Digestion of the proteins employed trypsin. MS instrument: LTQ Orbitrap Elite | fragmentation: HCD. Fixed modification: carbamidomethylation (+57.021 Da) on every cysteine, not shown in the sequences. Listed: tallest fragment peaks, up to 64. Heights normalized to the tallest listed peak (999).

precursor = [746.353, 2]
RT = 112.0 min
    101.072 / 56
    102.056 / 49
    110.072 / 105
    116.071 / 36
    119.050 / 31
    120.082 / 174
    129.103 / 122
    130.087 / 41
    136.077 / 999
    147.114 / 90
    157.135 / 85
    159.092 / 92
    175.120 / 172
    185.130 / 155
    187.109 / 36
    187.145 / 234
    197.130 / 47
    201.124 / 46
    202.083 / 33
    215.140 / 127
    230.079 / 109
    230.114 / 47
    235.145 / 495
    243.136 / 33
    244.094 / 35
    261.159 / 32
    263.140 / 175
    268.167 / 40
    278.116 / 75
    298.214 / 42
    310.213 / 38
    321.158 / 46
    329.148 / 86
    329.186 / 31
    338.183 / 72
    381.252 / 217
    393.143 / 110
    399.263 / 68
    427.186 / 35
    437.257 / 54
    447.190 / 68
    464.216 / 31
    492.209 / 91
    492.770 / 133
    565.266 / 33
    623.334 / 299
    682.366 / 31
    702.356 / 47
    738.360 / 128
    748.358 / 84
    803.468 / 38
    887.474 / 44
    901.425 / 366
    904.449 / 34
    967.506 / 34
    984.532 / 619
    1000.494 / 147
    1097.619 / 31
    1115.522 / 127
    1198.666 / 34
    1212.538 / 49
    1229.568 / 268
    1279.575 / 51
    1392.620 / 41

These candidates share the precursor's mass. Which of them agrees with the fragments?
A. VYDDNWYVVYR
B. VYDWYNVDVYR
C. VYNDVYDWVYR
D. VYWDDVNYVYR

VYNDVYDWVYR, choice C.

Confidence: 99%
Peak identities: {"immonium Y": 136.08, "a2": 235.15, "y6": 901.43, "y4": 623.33, "y9": 1229.57, "b2": 263.14, "y1": 175.12, "y7": 1000.49, "y5": 738.36, "y8": 1115.52, "YND internal": 393.14, "ND internal": 230.08, "immonium W": 159.09, "b4": 492.21, "NDV internal": 329.15, "YN internal": 278.12, "y2": 338.18, "y3": 437.26, "y9-NH3": 1212.54, "y2-NH3": 321.16, "y10": 1392.62, "ND-CO internal": 202.08, "a4": 464.22}